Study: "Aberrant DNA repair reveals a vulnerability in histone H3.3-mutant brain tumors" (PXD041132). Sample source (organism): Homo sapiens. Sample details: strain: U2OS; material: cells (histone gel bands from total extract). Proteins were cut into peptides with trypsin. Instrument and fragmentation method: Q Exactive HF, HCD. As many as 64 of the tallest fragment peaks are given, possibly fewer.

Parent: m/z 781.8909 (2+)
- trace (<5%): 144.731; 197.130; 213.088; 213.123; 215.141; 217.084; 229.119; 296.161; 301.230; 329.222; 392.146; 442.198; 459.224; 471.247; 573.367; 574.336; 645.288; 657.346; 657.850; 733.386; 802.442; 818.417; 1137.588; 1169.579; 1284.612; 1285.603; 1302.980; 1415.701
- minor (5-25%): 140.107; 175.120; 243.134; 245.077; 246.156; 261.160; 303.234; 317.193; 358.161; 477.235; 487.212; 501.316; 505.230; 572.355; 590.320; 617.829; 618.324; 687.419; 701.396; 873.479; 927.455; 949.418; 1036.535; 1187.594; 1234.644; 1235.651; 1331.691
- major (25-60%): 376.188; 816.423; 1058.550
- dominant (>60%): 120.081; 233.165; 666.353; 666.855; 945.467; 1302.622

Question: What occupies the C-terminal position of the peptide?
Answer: It is arginine (R).

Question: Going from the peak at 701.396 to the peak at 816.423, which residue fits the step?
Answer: The residue matching the gap of 115.027 is aspartate (D), residue mass 115.027.

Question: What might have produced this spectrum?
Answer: FLDELEDEAK(+56.03)AAR
Confidence in the match: high, 90%

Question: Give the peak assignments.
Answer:
  120.081 F immonium
  175.120 y(1)
  215.141 int(EL-CO)
  217.084 int(DE-CO)
  229.119 int(LD)
  233.165 a(2)
  243.134 int(EL)
  245.077 int(DE)
  246.156 y(2)
  261.160 b(2)
  317.193 y(3)
  358.161 int(LDE)
  376.188 b(3)
  471.247 int(LDEL)
  477.235 a(4)
  501.316 y(4)
  505.230 b(4)
  572.355 y(5)
  701.396 y(6)
  816.423 y(7)
  927.455 y(8)-H2O
  945.467 y(8)
  1058.550 y(9)
  1169.579 y(10)-H2O
  1187.594 y(10)
  1284.612 y(11)-H2O
  1285.603 y(11)-NH3
  1302.622 y(11)
  1415.701 y(12)

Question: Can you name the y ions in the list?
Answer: y1, y2, y3, y4, y5, y6, y7, y8, y9, y10, y11 and y12.

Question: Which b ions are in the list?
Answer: b2, b3 and b4.

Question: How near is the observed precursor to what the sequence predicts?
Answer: Expected m/z 781.8885; deviation +3.1 ppm.